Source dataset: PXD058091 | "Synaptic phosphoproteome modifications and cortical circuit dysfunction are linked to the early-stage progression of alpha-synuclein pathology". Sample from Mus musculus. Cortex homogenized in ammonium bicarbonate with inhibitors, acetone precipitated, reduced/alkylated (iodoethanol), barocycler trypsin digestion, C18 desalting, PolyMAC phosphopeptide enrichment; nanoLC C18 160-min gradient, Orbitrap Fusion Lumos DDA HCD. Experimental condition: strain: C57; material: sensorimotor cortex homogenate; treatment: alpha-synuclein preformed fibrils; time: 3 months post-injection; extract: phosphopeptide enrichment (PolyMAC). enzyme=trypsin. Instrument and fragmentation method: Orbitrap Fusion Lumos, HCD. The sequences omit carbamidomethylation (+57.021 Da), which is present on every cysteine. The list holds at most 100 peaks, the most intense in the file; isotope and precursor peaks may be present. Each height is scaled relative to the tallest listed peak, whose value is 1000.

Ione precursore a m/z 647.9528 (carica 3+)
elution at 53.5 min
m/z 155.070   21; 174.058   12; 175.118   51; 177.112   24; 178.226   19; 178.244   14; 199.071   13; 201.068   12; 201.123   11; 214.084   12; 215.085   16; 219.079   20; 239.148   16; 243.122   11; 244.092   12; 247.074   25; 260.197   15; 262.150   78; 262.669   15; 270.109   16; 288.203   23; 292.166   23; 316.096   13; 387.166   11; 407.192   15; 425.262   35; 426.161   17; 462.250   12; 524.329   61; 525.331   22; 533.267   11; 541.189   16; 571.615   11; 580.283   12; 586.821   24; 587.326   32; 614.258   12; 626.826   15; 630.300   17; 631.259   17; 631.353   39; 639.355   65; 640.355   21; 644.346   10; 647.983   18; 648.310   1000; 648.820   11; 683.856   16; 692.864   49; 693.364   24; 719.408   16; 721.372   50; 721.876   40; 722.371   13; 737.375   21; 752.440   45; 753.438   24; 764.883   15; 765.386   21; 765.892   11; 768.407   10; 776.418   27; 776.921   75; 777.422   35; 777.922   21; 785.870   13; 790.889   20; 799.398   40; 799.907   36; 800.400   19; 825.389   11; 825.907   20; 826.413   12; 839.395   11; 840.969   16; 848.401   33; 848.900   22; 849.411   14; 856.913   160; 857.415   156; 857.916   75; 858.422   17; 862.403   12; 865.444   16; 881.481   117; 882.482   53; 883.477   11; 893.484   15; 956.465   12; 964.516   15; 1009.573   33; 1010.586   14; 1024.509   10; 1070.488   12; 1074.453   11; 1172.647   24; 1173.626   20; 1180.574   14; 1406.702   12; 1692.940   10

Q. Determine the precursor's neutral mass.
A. In daltons, 1940.837, from (m/z − 1.00728) × 3.

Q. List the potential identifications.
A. MDS[+79.9663]SGPDYKELDVHLR - very likely or MDSS[+79.9663]GPDYKELDVHLR - long shot

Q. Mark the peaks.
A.
| m/z | ion |
|---|---|
| 175.12 | y1 |
| 288.20 | y2 |
| 425.26 | y3 |
| 524.33 | y4 |
| 262.67 | y4^2 |
| 639.36 | y5 |
| 752.44 | y6 |
| 881.48 | y7 |
| 1009.57 | y8 |
| 1172.65 | y9 |
| 586.82 | y9^2 |
| 644.35 | y10^2 |
| 692.86 | y11^2 |
| 721.37 | y12^2 |
| 764.88 | y13^2 |
| 848.40 | y14^2 |
| 247.07 | b2 |
| 683.86 | y11-H2O^2 |
| 799.40 | y14-H3PO4^2 |
| 839.40 | y14-H2O^2 |
| 856.91 | y15-H3PO4^2 |
| 316.10 | b3-H3PO4 |
| 219.08 | a2 |
| 270.11 | GPD internal |
| 292.17 | YK internal |
| 407.19 | DYK internal |
| 525.33 | y4 13C |
| 587.33 | y9^2 13C |
| 640.36 | y5 13C |
| 693.36 | y11^2 13C |
| 721.88 | y12^2 13C |
| 722.37 | y12^2 13C2 |
| 753.44 | y6 13C |
| 765.39 | y13^2 13C |
| 765.89 | y13^2 13C2 |
| 799.91 | y14-H3PO4^2 13C |
| 848.90 | y14^2 13C |
| 857.42 | y15-H3PO4^2 13C |
| 857.92 | y15-H3PO4^2 13C2 |
| 858.42 | y15-H3PO4^2 13C3 |
| 882.48 | y7 13C |

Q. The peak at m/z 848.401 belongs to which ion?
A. The signal at m/z 848.401 corresponds to y14^2, namely the last 14 residues (SSGPDYKELDVHLR), charge 2+.

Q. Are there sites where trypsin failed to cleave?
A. Uncut after K9; total 1.

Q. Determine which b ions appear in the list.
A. b2.

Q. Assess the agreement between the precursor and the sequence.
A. Theory gives m/z 647.9519; the error is then +1.4 ppm.